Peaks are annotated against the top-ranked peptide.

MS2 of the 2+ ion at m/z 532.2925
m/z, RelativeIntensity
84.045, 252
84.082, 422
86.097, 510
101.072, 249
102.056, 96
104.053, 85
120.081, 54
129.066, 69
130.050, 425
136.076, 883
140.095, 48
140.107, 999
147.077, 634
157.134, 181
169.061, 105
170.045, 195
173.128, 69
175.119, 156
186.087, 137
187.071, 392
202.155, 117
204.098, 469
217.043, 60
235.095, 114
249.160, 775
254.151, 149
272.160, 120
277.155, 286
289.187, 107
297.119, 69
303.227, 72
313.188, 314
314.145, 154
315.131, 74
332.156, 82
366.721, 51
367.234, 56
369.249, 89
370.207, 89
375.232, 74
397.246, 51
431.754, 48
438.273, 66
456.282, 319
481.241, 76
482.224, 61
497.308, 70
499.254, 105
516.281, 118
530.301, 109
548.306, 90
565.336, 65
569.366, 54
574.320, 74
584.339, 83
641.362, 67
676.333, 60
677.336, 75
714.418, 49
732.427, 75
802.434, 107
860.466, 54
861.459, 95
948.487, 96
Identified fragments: 84.045: imm(Q-NH3), 86.097: imm(L/I), 101.072: imm(Q), 129.066: y1-H2O, 130.050: y1-NH3, 136.076: imm(Y), 147.077: y1, 186.087: y2-H2O, 187.071: y2-NH3, 204.098: y2, 249.160: a2, 254.151: int(SK[Propionyl]-H2O), 272.160: int(SK[Propionyl]), 277.155: b2, 313.188: int(K[Propionyl]Q), 314.145: y3-H2O, 315.131: y3-NH3, 332.156: y3, 366.721: b5^2+, 369.249: int(K[Propionyl]K[Propionyl]), 370.207: int(K[Propionyl]QG), 438.273: int(SK[Propionyl]K[Propionyl]-H2O), 456.282: int(SK[Propionyl]K[Propionyl]), 497.308: int(K[Propionyl]K[Propionyl]Q), 499.254: y4-NH3, 516.281: y4, 530.301: b4-H2O, 548.306: b4, 569.366: int(LSK[Propionyl]K[Propionyl]), 584.339: int(SK[Propionyl]K[Propionyl]Q), 714.418: b5-H2O, 732.427: b5
Suggested sequence: YLSK[Propionyl]K[Propionyl]QGQ - strong
Monoisotopic mass: 1062.5710 Da
Bond coverage: 5 of 7
Protein: Ubiquitin-like domain-containing CTD phosphatase 1 (UBLCP1, Q8WVY7)
Protein's organism: Homo sapiens

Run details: In terms of species, the sample is from Homo sapiens. Conditions of this sample: strain: U2OS; material: cells (histone gel bands from total extract). Proteins were subjected to digestion with trypsin. Spectra from Q Exactive HF, fragmentation method HCD.